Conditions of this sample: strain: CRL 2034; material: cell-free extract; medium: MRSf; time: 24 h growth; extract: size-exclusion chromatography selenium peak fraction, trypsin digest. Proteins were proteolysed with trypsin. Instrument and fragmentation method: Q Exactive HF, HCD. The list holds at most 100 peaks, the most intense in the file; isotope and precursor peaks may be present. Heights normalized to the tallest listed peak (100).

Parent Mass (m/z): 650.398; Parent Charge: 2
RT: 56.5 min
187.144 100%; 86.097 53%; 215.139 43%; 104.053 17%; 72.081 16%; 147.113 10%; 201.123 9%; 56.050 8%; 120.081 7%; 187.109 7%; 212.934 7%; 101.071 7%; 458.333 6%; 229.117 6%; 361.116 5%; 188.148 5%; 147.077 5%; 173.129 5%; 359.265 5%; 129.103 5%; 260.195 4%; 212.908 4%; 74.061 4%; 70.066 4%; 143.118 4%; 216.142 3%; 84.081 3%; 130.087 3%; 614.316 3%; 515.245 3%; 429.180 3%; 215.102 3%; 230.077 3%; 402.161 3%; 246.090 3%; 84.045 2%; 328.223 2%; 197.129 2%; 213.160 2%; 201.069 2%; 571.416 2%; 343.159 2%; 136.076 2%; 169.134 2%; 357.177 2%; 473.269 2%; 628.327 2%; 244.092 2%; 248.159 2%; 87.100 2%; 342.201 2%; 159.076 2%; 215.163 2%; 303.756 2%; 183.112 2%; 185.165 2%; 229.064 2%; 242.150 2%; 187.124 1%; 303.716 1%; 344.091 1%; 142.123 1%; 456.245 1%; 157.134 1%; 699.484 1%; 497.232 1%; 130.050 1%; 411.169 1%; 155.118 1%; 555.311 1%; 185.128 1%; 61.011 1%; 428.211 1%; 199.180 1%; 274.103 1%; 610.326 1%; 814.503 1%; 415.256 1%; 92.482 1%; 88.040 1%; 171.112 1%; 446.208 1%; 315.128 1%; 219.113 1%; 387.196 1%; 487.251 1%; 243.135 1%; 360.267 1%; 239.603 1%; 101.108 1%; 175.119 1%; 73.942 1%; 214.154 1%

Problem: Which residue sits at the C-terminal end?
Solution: The residue is lysine (K).

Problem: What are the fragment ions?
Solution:
V immonium 72.081
a1 74.061
Q-NH3 immonium 84.045
K-NH3 immonium 84.081
L/I immonium 86.097
L/I immonium+i 87.100
D immonium 88.040
Q immonium 101.071
K immonium 101.108
y1-H2O 129.103
y1-NH3 130.087
y1 147.113
int(SA) 159.076
int(LS-CO) 173.129
int(LS-H2O) 183.112
int(IV-CO) 185.165
a2 187.144
a2+i 188.148
b2-H2O 197.129
int(LS) 201.123
int(IV) 213.160
int(QI-CO) 214.154
b2 215.139
b2+i 216.142
int(QI) 242.150
int(DQ) 244.092
y2 260.195
int(SAD) 274.103
int(ADQ) 315.128
b3 328.223
int(DQI) 357.177
y3 359.265
y3+i 360.267
int(SADQ) 402.161
b4 415.256
int(ADQI) 428.211
int(DQIV) 456.245
y4 458.333
y5 571.416
y7 814.503

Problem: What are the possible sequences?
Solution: TILSADQIVVLK 99%